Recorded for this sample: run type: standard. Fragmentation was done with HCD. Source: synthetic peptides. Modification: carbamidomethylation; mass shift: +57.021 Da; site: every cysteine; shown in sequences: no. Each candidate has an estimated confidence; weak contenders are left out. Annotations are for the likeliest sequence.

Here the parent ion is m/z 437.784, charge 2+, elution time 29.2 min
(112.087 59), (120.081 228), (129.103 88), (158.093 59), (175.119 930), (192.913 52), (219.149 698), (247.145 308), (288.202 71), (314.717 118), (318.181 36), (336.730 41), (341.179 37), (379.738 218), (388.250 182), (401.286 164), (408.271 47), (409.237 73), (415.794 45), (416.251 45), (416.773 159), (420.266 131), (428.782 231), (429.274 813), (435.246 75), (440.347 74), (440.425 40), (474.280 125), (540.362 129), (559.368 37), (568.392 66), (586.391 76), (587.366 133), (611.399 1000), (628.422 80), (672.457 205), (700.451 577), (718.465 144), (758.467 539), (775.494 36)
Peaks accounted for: y1 (175.119); y2 (288.202); y3 (401.286); y5 (628.422); y5^2 (314.717); y6 (775.494); y6^2 (388.250); b2 (247.145); b3 (318.181); b4 (474.280); b5 (587.366); b6 (700.451); y1-NH3 (158.093); y4-NH3 (540.362); y5-NH3 (611.399); y6-NH3 (758.467); y6-NH3^2 (379.738); a2 (219.149); a5 (559.368); a6 (672.457); parent-H2O^2 (428.782); parent-NH3^2 (429.274); immonium R-NH3 (112.087); immonium F (120.081)
Best candidate: VFARILR, probability 99%
PTMs: none
Calculated monoisotopic mass: 873.5549 Da
Share of listed intensity explained: 85%
Observed mass: 873.553 Da
Order not fixed by the main ion series: none